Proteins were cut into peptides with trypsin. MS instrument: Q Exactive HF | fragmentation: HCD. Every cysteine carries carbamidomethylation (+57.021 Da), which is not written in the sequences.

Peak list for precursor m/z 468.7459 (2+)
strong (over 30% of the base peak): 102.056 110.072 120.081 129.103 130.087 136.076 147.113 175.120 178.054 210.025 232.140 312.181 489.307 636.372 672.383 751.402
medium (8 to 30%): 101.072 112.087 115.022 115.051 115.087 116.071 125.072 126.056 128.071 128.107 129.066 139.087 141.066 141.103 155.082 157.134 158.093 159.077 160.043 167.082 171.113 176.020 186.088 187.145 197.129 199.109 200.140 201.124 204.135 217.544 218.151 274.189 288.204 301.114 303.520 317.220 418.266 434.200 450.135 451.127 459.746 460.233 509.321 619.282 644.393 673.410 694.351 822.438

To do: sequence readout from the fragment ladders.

With m/z 468.7459 and charge 2+, the precursor has a neutral mass of 935.477 Da.

y series from the C-terminal end, starting value H2O + H+ (19.018):
y1 147.113: +128.095 = K
y2 218.151: +71.038 = A
y3 317.220: +99.069 = V
y4 418.266: +101.046 = T
y5 489.307: +71.041 = A
y6 636.372: +147.065 = F
y7 751.402: +115.030 = D
y8 822.438: +71.036 = A
From the final y ion to the whole peptide (MH+): 114.05 = a mass that would fit N, or G + G

Here is the b series, read from the N-terminus and starting from a proton (1.007):
b 115.051: +114.044 = a mass that would fit N, or G + G
b 186.088: +71.037 = A
b 301.114: +115.026 = D

That gives [114.044 Da]ADFATVAK; these steps do not settle the rest.

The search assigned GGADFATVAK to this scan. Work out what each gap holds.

114.044: GG, 114.043 by calculation
The whole peptide comes to 935.471 Da, against 935.477 measured.

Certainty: very strong
Fragment annotation: b2 = 115.051, imm(F) = 120.081, y1-H2O = 129.103, y1-NH3 = 130.087, y1 = 147.113, a3 = 158.093, b3 = 186.088, y2-H2O = 200.140, y2-NH3 = 201.124, y2 = 218.151, b4 = 301.114, y3 = 317.220, y4 = 418.266, precursor-NH3²⁺ = 460.233, y5 = 489.307, y6 = 636.372, y7 = 751.402, y8 = 822.438